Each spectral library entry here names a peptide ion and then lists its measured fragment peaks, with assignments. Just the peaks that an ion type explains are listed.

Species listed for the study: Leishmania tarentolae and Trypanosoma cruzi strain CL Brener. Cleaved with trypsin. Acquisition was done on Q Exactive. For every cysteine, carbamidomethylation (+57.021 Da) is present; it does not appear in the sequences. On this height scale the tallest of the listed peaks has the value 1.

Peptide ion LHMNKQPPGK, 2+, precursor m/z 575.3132
398.241(1.000) y4
251.151(0.746) b2
518.774(0.676) y9^2
566.807(0.460) precursor-NH3^2
899.479(0.446) y8
129.103(0.310) y1-H2O
566.313(0.262) precursor-H2O^2
223.156(0.173) a2
84.082(0.167) Imm-K-NH3
301.188(0.151) y3
147.113(0.121) y1
110.072(0.113) Imm-H
380.231(0.101) y4-H2O
752.387(0.100) b6
How sure: 99%

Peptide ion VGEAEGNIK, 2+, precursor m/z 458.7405
72.082(1.000) Imm-V
157.098(0.235) b2
817.408(0.224) y8
631.344(0.159) y6
431.263(0.128) y4
102.056(0.107) Imm-E
560.305(0.099) y5
129.103(0.091) a2
760.386(0.071) y7
187.072(0.057) int(GE)
286.141(0.055) b3
258.109(0.042) int(GEA)
147.114(0.040) y1
260.198(0.040) y2
201.088(0.027) int(EA)
183.077(0.025) int(EA-H2O)
86.097(0.022) Imm-L/I
159.077(0.021) int(GE-CO)
301.116(0.019) int(EGN)
84.045(0.019) Imm-E-H2O
374.242(0.018) y3
542.294(0.017) y5-H2O
742.373(0.016) y7-H2O
357.178(0.014) b4
372.153(0.014) int(AEGN)
258.145(0.013) a3
387.152(0.012) int(GEAE)
799.397(0.012) y8-H2O
130.087(0.012) y1-NH3
How sure: 99%